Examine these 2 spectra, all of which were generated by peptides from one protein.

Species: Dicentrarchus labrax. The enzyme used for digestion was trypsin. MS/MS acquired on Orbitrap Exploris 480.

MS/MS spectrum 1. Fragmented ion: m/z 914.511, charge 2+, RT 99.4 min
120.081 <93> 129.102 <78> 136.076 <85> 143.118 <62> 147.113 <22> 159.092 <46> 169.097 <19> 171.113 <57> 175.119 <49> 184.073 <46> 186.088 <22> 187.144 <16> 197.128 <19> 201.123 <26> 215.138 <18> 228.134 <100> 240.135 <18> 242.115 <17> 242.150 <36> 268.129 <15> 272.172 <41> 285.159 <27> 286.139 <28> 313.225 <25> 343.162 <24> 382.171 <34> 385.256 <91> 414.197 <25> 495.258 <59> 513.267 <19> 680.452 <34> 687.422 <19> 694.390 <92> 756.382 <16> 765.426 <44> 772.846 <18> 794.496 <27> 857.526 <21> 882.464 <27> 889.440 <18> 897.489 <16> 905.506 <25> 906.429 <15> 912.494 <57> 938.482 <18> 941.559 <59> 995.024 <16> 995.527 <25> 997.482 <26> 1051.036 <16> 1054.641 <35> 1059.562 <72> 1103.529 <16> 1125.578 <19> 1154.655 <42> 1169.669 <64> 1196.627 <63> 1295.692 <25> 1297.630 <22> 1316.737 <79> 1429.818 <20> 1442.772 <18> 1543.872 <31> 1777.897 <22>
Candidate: QGVNLFDIFNPVVLPR, 99%
Peak annotations:
- 175.12: y1
- 272.17: y2
- 385.26: y3
- 680.45: y6
- 794.50: y7
- 941.56: y8
- 1054.64: y9
- 1169.67: y10
- 1316.74: y11
- 1429.82: y12
- 1543.87: y13
- 186.09: b2
- 285.16: b3
- 268.13: b3-NH3
- 382.17: b4-NH3
- 495.26: b5-NH3
- 905.51: parent-H2O²⁺
- 120.08: imm(F)

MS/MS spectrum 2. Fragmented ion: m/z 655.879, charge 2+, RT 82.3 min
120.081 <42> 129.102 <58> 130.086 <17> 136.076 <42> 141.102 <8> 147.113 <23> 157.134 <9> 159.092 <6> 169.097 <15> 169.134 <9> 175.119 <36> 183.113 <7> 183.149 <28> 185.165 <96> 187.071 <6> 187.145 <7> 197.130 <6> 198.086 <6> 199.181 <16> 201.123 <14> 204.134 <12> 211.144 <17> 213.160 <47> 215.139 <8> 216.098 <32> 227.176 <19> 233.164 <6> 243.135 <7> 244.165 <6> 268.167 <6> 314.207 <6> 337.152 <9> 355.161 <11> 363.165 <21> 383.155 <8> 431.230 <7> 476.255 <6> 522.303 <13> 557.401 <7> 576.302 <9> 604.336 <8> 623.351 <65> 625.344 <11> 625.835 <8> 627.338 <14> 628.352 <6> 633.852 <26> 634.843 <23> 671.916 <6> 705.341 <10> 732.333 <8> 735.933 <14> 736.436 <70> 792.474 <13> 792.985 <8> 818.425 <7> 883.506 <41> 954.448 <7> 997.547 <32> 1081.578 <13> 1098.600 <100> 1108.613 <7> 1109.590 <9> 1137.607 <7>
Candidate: LVTNFITFTVR, 99%
Peak annotations:
- 175.12: y1
- 522.30: y4
- 623.35: y5
- 736.44: y6
- 883.51: y7
- 997.55: y8
- 1098.60: y9
- 213.16: b2
- 314.21: b3
- 1081.58: y9-NH3
- 185.17: a2
- 183.11: internal-VT-H2O
- 187.15: internal-IT-CO
- 197.13: internal-IT-H2O
- 198.09: internal-TN-H2O
- 201.12: internal-VT
- 215.14: internal-IT
- 216.10: internal-TN
- 363.17: internal-TNF
- 120.08: imm(F)

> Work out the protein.
Cholesteryl ester transfer protein (cetp, A0A8P4K1R6).

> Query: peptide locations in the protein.
LVTNFITFTVR (218-228), QGVNLFDIFNPVVLPR (487-502).

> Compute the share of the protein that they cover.
Coverage = 27/528 residues = 5%.